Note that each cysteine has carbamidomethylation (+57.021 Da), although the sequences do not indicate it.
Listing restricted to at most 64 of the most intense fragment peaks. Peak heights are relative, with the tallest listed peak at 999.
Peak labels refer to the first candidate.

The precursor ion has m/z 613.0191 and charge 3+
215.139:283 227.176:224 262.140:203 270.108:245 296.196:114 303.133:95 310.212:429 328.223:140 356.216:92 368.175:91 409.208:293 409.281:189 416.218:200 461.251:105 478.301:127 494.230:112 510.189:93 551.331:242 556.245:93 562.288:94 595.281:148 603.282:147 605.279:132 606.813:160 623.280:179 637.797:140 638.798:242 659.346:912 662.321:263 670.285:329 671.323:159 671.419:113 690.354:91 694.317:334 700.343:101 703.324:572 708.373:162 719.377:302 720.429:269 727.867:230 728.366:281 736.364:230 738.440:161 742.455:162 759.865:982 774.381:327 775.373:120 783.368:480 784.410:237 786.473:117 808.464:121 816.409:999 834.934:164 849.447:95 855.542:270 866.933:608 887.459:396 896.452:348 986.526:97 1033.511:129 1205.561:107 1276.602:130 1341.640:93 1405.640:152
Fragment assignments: 461.251 -> y4 | 562.288 -> y5 +T | 659.346 -> y6 +P | 774.381 -> y7 +D | 887.459 -> y8 +I | 986.526 -> y9 +V | 738.440 -> b7 | 720.429 -> b7-18 | 215.139 -> a2
Top candidate: LESIPVVLVIDPTTGQR [90%]
Modified residues: none; Monoisotopic mass: 1836.0357 Da; Mass error: -0.1 ppm; Backbone bonds with an ion: 7 of 16

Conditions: Source organism: Arabidopsis thaliana. Experimental condition: extract: IgG bead affinity purification, in-gel tryptic digest. The enzyme used for digestion was trypsin. Instrument: maXis.